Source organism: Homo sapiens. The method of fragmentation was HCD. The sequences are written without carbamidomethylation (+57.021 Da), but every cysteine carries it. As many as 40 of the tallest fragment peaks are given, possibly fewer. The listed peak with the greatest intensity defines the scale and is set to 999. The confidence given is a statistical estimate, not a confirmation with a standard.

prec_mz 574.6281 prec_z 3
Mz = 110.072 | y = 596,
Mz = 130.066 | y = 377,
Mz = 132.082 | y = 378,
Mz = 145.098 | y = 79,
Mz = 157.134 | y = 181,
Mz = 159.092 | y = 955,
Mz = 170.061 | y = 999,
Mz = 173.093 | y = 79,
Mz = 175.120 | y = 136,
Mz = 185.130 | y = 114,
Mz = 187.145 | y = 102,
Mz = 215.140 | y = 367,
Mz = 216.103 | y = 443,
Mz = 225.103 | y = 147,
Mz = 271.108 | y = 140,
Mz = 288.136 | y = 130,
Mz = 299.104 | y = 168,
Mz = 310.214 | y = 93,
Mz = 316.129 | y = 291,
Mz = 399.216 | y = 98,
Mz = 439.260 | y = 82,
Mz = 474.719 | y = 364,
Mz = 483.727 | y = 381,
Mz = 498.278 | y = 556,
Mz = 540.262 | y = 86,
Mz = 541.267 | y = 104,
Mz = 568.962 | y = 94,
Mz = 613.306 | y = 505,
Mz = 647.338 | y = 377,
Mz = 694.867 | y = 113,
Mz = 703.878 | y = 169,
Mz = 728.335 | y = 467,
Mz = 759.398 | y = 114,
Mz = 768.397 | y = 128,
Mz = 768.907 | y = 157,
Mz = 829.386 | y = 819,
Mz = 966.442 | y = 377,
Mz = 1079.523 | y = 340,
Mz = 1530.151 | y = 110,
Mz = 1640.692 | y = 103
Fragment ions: y1 = 175.12, y3 = 399.22, y4 = 498.28, y5 = 613.31, y6 = 728.34, y7 = 829.39, y8 = 966.44, y8++ = 483.73, y9 = 1079.52, y9++ = 540.26, y11++ = 647.34, y12++ = 703.88, y13++ = 768.40, b2 = 316.13, y8-H2O++ = 474.72, y12-H2O++ = 694.87, y13-H2O++ = 759.40, a2 = 288.14, internal-LT-CO = 187.15, internal-LT = 215.14, imm(H) = 110.07, imm(W) = 159.09
Best match: WELTILHTN(deam)DVHSR
Posterior probability: 99%
PTMs: deamidation on N9; Elemental formula: C76H116N22O24; Explained intensity: 66%; Organism: Homo sapiens; Order not shown by the fragments: T4-I5, H12-S13